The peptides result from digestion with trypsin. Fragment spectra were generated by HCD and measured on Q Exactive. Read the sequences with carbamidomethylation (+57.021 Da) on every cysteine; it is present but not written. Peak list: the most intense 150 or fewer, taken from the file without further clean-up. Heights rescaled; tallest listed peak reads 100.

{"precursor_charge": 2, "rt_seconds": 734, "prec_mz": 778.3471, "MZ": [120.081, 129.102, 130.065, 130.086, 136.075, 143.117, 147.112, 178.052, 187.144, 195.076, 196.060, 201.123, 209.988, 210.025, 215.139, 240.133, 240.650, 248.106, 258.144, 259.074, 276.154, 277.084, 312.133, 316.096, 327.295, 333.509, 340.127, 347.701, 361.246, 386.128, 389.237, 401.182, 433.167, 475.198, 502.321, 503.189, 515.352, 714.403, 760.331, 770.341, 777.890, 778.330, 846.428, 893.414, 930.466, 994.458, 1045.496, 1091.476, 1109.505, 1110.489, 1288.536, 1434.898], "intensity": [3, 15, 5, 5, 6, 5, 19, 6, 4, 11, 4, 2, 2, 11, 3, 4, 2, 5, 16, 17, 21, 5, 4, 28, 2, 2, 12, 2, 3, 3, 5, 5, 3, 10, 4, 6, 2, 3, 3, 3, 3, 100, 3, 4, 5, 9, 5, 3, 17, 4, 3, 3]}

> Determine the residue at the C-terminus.
Lysine, i.e. K.

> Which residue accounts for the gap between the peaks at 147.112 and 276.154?
Observed difference: 129.042. Matching residue: glutamate (E). Residue mass: 129.043.

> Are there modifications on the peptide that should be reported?
Yes, it has oxidation on M2 and oxidation on M8.

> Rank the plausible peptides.
EM(+15.99)GLDTDM(+15.99)ELIEK, probability 99%

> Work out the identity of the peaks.
y_1-H2O (129.102); y_1-NH3 (130.086); y_1 (147.112); y_2-H2O (258.144); b_2-H2O (259.074); y_2 (276.154); b_2 (277.084); b_3-H2O (316.096); y_3 (389.237); y_4 (502.321); y_6-CH4SO (714.403); y_7 (893.414); y_9-CH4SO (1045.496); y_9-H2O (1091.476); y_9 (1109.505)

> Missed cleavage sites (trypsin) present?
No missed cleavages.